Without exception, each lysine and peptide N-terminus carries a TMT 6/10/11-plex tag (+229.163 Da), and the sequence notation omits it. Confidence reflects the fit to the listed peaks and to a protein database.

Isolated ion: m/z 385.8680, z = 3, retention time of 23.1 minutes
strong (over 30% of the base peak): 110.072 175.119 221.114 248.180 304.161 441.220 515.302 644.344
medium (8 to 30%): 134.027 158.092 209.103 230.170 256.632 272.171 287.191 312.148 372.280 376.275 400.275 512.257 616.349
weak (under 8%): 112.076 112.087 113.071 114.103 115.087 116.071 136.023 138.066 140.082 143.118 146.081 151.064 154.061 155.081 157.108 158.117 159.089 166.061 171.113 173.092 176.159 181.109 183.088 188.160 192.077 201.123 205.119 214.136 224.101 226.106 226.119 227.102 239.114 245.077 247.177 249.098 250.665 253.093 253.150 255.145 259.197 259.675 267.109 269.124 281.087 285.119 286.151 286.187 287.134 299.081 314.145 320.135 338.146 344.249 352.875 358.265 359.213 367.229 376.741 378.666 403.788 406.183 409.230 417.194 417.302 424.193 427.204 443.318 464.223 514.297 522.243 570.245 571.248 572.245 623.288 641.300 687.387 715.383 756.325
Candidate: GLDEAHER (0.99)
Chemical formula: C45[13C]4H79N14[15N]O17
Precursor error: -5.3 ppm
Bond coverage: 7 of 7
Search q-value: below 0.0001
Protein: Synemin (SYNM, A0A9L0S1K2)
Species: Equus caballus
Measured neutral mass: 1154.582 Da
Order not fixed by the main ion series: none
What each peak is:
175.119  y1
304.161  y2
441.220  y3
221.114  y3^2
512.257  y4
256.632  y4^2
641.300  y5
756.325  y6
378.666  y6^2
287.191  b1
400.275  b2
515.302  b3
644.344  b4
715.383  b5
157.108  y1-H2O
158.092  y1-NH3
286.151  y2-H2O
287.134  y2-NH3
424.193  y3-NH3
623.288  y5-H2O
312.148  y5-H2O^2
259.197  a1
372.280  a2
616.349  a4
687.387  a5
181.109  int. AH-CO
209.103  int. AH
239.114  int. HE-CO
245.077  int. DE
249.098  int. HE-H2O
267.109  int. HE
320.135  int. EAH-H2O
338.146  int. EAH
110.072  imm H
112.087  imm R-NH3
230.170  intact tag

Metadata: Derived from Equus caballus. The sample: strain: Warmblood; material: gluteus medius muscle; mixed groups: myofibrillar myopathy and control horses in one TMT10 set; extract: RIPA buffer protein extract, tryptic peptides. Peptides were produced with trypsin as the protease. The instrument used was Q Exactive HF.